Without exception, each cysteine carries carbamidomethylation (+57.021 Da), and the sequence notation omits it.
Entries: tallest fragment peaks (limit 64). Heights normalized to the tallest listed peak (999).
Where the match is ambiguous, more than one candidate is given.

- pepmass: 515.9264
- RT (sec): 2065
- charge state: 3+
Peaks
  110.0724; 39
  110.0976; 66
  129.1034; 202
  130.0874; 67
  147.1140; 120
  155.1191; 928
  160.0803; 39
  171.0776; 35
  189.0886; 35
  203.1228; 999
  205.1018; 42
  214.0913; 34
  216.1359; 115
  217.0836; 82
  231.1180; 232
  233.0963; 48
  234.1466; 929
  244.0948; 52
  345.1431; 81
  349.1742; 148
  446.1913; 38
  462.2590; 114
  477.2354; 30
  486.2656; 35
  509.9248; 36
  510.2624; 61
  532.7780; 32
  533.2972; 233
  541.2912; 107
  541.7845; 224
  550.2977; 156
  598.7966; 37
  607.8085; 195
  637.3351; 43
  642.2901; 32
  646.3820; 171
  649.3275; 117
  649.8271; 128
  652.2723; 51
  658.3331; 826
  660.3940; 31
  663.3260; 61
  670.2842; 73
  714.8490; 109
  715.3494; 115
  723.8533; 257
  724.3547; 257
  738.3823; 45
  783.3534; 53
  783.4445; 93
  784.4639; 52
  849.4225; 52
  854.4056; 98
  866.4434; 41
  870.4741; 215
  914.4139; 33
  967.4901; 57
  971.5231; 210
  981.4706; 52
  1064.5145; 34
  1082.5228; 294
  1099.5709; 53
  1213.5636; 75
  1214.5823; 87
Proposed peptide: VMTDQTSHLALDSK (firm, 99%)
Mods: none
Elemental formula: C64H108N18O24S
Precursor error: +4.5 ppm
Bonds covered: 13 of 13
Organism: Homo sapiens
Neutral mass: 1544.757 Da
Order not fixed by the main ion series: none
Fragment assignments:
mz,ion
110.07,imm H
129.10,y1-H2O
130.09,y1-NH3
147.11,y1
171.08,int(TS-H2O)
189.09,int(TS)
203.12,a2
205.10,int(MT-CO)
216.14,y2-H2O
217.08,int(TD)
231.12,b2
233.10,int(MT)
234.15,y2
244.09,int(DQ)
345.14,int(TDQ)
349.17,y3
446.19,int(TDQT)
462.26,y4
486.27,y9²⁺
509.92,precursor-H2O³⁺
510.26,precursor-H2O³⁺ M+1
533.30,y5
541.29,y10-H2O²⁺
541.78,y10-NH3²⁺
550.30,y10²⁺
607.81,y11²⁺
646.38,y6
649.33,y12-H2O²⁺
649.83,y12-H2O²⁺ M+1
658.33,y12²⁺
714.85,y13-H2O²⁺
715.35,y13-H2O²⁺ M+1
723.85,y13²⁺
724.35,y13²⁺ M+1
783.44,y7
870.47,y8
971.52,y9

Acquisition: The sample originates from Homo sapiens. Note that fragmentation was by HCD.